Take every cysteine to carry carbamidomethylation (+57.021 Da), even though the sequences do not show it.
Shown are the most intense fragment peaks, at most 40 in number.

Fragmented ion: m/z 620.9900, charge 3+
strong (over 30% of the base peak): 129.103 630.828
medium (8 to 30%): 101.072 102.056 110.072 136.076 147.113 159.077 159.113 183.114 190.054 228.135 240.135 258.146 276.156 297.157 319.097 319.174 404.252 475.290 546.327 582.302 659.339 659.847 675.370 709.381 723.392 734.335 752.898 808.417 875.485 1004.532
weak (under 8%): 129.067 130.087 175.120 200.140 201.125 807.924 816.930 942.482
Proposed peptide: AGVQ[Deamidated]SVGEKESLEAAKEK, 75% / AGVQSVGEKESLEAAKEK via the M+1 peak, 25%
The extra dalton could be deamidation or an isotope peak.
Protein: Zinc finger CCCH domain-containing protein 18 (ZC3H18, Q86VM9)
Residues: 169-186
Taxon: Homo sapiens
Explained peaks (first sequence): 101.07 (a2), 102.06 (immonium E), 129.07 (b2), 129.10 (y1-H2O), 130.09 (y1-NH3), 147.11 (y1), 200.14 (a3), 228.14 (b3), 258.15 (y2-H2O), 276.16 (y2), 404.25 (y3), 475.29 (y4), 546.33 (y5), 659.85 (y12++), 675.37 (y6), 709.38 (y13++), 752.90 (y14++), 808.42 (y15-H2O++), 875.49 (y8), 1004.53 (y9)

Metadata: Material from Homo sapiens was analysed. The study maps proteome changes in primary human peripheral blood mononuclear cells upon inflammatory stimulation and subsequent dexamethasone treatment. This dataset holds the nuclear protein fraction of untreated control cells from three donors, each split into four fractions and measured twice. Conditions of this sample: material: peripheral blood mononuclear cells; treatment: untreated control; extract: nuclear proteins; method: Q Exactive LC-MS/MS. The enzyme used for digestion was trypsin. Method used for fragmentation: HCD.